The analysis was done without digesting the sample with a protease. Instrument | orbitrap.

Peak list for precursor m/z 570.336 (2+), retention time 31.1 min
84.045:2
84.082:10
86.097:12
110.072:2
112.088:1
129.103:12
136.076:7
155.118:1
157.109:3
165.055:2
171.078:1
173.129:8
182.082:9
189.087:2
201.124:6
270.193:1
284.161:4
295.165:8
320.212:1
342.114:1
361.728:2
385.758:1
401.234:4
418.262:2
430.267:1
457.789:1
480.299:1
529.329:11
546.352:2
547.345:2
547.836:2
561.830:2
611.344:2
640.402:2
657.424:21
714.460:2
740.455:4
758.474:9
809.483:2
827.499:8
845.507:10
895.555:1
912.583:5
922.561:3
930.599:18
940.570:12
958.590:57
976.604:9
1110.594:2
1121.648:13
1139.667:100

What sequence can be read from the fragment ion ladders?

The neutral mass calculated from the precursor m/z 570.336 and charge 2+ is 1138.657 Da.

The y ladder begins at 19.018 (water plus a proton) and is read from the C-terminus:
y1 182.082: +163.064 = Y
y2 295.165: +113.083 = L/I
y(n) 611.344: +316.179 = a gap, left open
What remains between the final y ion and the whole peptide (MH+)? 528.32 = a gap, left open

Series: b; read from: N-terminus; start: a proton (1.007):
b2 270.193: +269.186 = a gap, perhaps L/I + R
b3 401.234: +131.041 = M
b4 529.329: +128.095 = K
b5 657.424: +128.095 = K
b6 758.474: +101.050 = T
b7 845.507: +87.033 = S
b8 958.590: +113.083 = L/I
Gap from the last b ion to MH+ - H2O: 163.06 = Y

Reading, N- to C-terminus: [gap 269.186]MKKTSLY (unresolved stretches are given as masses). Read L as L or I.

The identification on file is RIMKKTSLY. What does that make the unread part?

269.186 = RI (calculated 269.185)
The whole peptide comes to 1138.653 Da, against 1138.657 measured.

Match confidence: confident, 99%
Interpreted peaks: 182.082 -> y1, 295.165 -> y2, 611.344 -> y5, 270.193 -> b2, 401.234 -> b3, 529.329 -> b4, 657.424 -> b5, 758.474 -> b6, 845.507 -> b7, 958.590 -> b8, 640.402 -> b5-NH3, 320.212 -> b5-H2O²⁺, 740.455 -> b6-H2O, 827.499 -> b7-H2O, 930.599 -> a8, 1139.667 -> parent, 171.078 -> internal TS-H2O, 173.129 -> internal SL-CO, 189.087 -> internal TS, 201.124 -> internal SL, 430.267 -> internal KTSL, 84.082 -> imm. K-NH3, 86.097 -> imm. L/I, 112.088 -> imm. R-NH3, 136.076 -> imm. Y